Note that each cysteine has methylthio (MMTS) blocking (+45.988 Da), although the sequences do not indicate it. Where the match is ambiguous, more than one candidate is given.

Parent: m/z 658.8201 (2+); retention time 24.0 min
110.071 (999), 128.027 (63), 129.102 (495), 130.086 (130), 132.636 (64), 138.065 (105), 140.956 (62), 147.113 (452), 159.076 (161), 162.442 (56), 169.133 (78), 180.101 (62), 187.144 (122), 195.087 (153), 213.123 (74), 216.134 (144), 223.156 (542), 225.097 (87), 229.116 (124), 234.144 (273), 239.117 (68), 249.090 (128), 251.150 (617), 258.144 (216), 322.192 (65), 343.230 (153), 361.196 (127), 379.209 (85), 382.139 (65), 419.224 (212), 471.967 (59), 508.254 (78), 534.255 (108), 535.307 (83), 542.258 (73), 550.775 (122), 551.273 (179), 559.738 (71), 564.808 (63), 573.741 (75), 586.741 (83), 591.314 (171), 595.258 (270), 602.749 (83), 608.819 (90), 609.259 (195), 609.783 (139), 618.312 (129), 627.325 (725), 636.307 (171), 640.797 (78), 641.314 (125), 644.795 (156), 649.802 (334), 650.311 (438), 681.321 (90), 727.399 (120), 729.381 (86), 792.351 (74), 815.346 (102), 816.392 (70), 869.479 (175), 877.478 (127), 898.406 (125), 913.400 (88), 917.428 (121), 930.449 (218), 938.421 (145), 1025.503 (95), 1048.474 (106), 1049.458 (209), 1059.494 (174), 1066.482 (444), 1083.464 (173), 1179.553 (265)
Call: HLQEQFDGQSK 0.99
Mods: none
Chemical formula: C56H85N17O20
Calculated monoisotopic mass: 1315.6157 Da
Error: +7.6 ppm
Cleavages seen: 9 of 10
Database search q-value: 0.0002
Organism: Rattus norvegicus
Measured neutral mass: 1315.626 Da
Order not fixed by the main ion series: G8-Q9
Annotated peaks:
147.113 → y1
234.144 → y2
419.224 → y4
534.255 → y5
681.321 → y6
938.421 → y8
1066.482 → y9
1179.553 → y10
251.150 → b2
379.209 → b3
508.254 → b4
636.307 → b5
898.406 → b7
129.102 → y1-H2O
130.086 → y1-NH3
216.134 → y2-H2O
792.351 → y7-NH3
1048.474 → y9-H2O
1049.458 → y9-NH3
361.196 → b3-H2O
223.156 → a2
649.802 → prec-H2O++
650.311 → prec-NH3++
110.071 → Imm-H

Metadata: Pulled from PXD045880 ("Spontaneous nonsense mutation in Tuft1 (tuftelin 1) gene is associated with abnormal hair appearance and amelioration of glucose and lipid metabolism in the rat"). Origin (species): Rattus norvegicus. Enzyme: trypsin. The instrument was Orbitrap Exploris 480, and the fragmentation method was HCD.